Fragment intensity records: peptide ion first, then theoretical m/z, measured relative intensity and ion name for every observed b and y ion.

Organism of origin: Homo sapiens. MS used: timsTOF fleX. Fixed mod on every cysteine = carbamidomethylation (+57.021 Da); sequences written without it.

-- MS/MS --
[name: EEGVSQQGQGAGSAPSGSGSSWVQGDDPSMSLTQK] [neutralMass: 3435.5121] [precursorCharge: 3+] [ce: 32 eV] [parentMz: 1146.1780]
# mass/charge  abundance  annotation
376.219  0.75  y3
415.182  0.41  b4
576.335  0.31  y5
839.891  0.74  y15 2+
891.460  0.19  y8
1027.460  0.51  y20 2+
1215.524  0.19  b13
1247.561  0.28  y26 2+
1311.590  1.00  y27 2+

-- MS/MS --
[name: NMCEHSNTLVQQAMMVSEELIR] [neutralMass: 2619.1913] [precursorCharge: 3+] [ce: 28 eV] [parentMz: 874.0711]
# mass/charge  abundance  annotation
288.203  0.48  y2
401.287  0.40  y3
487.676  0.53  b8 2+
530.330  0.40  y4
544.218  0.41  b9 2+
657.782  0.26  b11 2+
659.372  0.59  y5
717.858  0.35  y12 2+
746.404  1.00  y6
757.330  0.46  b13 2+
767.392  0.40  y13 2+
822.850  0.23  b14 2+
845.473  0.65  y7
937.904  0.31  b16 2+
974.345  0.19  b8
976.513  0.13  y8
981.420  0.52  b17 2+
1107.554  0.05  y9
1110.463  0.42  b19 2+
1167.005  0.33  b20 2+
1178.591  0.30  y10
1186.498  0.11  b10
1223.547  0.31  b21 2+

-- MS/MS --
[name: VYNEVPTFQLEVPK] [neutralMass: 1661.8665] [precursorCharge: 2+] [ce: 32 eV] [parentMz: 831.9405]
# mass/charge  abundance  annotation
244.166  0.33  y2
263.139  0.27  b2
472.277  0.47  y4
506.225  0.20  b4
585.361  0.36  y5
605.293  1.00  b5
713.419  0.21  y6
860.488  0.19  y7
950.462  0.21  b8
1058.588  0.30  y9
1157.656  0.19  y10
1400.742  0.21  y12
1419.715  0.05  b12

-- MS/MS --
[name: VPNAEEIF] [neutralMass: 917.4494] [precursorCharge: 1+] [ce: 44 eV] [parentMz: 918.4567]
# mass/charge  abundance  annotation
311.171  0.95  b3
511.251  1.00  b5
537.255  0.83  y4
640.294  0.35  b6
753.378  0.90  b7
819.388  0.40  y7

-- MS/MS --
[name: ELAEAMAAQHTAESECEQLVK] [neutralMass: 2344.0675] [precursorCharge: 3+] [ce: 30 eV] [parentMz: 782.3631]
# mass/charge  abundance  annotation
246.181  0.88  y2
314.171  0.41  b3
443.214  0.61  b4
514.251  0.31  b5
561.261  0.93  y9 2+
596.779  0.43  y10 2+
677.309  0.73  b13 2+
776.397  0.48  y6
779.862  0.07  y13 2+
815.380  0.61  y14 2+
850.899  1.00  y15 2+
905.440  0.21  y7
916.419  0.47  y16 2+
951.938  0.33  y17 2+
992.472  0.19  y8
1016.459  0.44  y18 2+
1050.454  0.34  b19 2+
1051.978  0.62  y19 2+
1052.483  0.52  b10
1099.988  0.22  b20 2+
1108.520  0.40  y20 2+

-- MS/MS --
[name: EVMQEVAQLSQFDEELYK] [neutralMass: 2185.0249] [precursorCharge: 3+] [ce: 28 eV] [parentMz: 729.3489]
# mass/charge  abundance  annotation
229.118  0.06  b2
310.176  0.44  y2
360.159  0.23  b3
398.690  0.42  y6 2+
472.224  0.41  y7 2+
488.217  0.38  b4
536.253  0.51  y8 2+
552.303  0.40  y4
579.769  1.00  y9 2+
617.260  0.48  b5
636.311  0.53  y10 2+
700.341  0.36  y11 2+
716.328  0.35  b6
735.859  0.50  y12 2+
787.365  0.98  b7
796.372  0.38  y6
913.944  0.41  y15 2+
915.424  0.44  b8
943.441  0.19  y7
979.464  0.31  y16 2+
1028.508  0.32  b9
1071.499  0.33  y8
1115.540  0.38  b10
1158.531  0.59  y9
1271.615  0.19  y10
1399.674  0.32  y11

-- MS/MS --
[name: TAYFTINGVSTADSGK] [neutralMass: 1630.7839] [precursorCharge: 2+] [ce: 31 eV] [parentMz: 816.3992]
# mass/charge  abundance  annotation
336.155  0.94  b3
406.193  0.42  y4
483.224  0.40  b4
578.278  0.70  y6
584.271  0.36  b5
665.310  1.00  y7
697.356  0.48  b6
764.378  0.83  y8
811.398  0.63  b7
821.400  0.44  y9
935.443  0.48  y10
967.488  0.35  b9
1048.527  0.25  y11
1149.575  0.12  y12
1296.643  0.44  y13

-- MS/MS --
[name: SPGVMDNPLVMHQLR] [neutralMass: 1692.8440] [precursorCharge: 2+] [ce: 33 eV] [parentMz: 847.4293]
# mass/charge  abundance  annotation
242.114  1.00  b3
553.320  0.13  y4
684.361  0.50  y5
701.292  0.79  b7
993.566  0.39  y8
1107.609  0.12  y9
1353.677  0.59  y11
1519.740  0.77  b14